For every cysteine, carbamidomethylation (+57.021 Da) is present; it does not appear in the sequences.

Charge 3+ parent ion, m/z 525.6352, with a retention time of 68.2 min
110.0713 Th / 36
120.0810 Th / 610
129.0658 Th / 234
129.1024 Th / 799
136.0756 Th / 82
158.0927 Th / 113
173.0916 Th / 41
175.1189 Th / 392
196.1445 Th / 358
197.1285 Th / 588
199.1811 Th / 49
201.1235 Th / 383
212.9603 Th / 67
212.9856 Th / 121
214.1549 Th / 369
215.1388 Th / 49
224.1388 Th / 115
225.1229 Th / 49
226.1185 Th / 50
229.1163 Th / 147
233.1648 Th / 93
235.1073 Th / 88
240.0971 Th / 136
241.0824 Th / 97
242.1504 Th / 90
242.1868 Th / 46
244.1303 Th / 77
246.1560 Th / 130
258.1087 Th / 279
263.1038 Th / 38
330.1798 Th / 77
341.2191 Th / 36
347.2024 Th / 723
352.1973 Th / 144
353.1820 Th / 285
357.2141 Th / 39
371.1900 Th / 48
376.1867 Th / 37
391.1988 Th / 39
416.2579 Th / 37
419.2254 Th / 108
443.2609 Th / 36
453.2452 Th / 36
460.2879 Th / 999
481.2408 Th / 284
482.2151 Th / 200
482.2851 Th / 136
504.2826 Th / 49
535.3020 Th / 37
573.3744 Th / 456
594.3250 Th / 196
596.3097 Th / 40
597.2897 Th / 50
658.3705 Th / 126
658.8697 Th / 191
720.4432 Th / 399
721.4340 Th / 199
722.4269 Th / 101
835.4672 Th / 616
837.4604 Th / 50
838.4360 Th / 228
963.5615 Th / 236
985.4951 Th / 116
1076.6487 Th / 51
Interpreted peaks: 175.12 y1+; 246.16 y2+; 347.20 y3+; 460.29 y4+; 573.37 y5+; 720.44 y6+; 835.47 y7+; 963.56 y8+; 482.29 y8++; 1076.65 y9+; 242.15 b2+; 158.09 y1-NH3+; 330.18 y3-NH3+; 443.26 y4-NH3+; 658.37 y11-H2O++; 658.87 y11-NH3++; 224.14 b2-H2O+; 225.12 b2-NH3+; 352.20 b3-H2O+; 353.18 b3-NH3+; 481.24 b4-H2O+; 594.33 b5-H2O+; 722.43 b6-H2O+; 838.44 b7-NH3+; 419.23 b7-H2O++; 985.50 b8-NH3+; 214.15 a2+; 173.09 internal TA; 197.13 internal LT-H2O; 215.14 internal LT; 235.11 internal DF-CO; 240.10 internal QE-H2O; 242.19 internal IK; 244.13 internal KD; 258.11 internal QE; 263.10 internal DF; 357.21 internal IKD; 371.19 internal IQE; 376.19 internal DFL; 391.20 internal KDF; 504.28 internal IKDF; 120.08 imm(F)
Best match: QIQEIKDFLLTAR
P(correct): 99%
Also possible: n/a
Mods: none; Calculated mass: 1573.8828 Da; Mass error: +0.6 ppm; Bonds covered: 10 of 12; Protein's organism: Dreissena polymorpha; Precursor neutral mass: 1573.884 Da; Order not fixed by the main ion series: Q1-I2, Q3-E4

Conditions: Source organism: Dreissena polymorpha. Peptides were produced with trypsin as the protease. The experiment used Q Exactive as its mass spectrometer.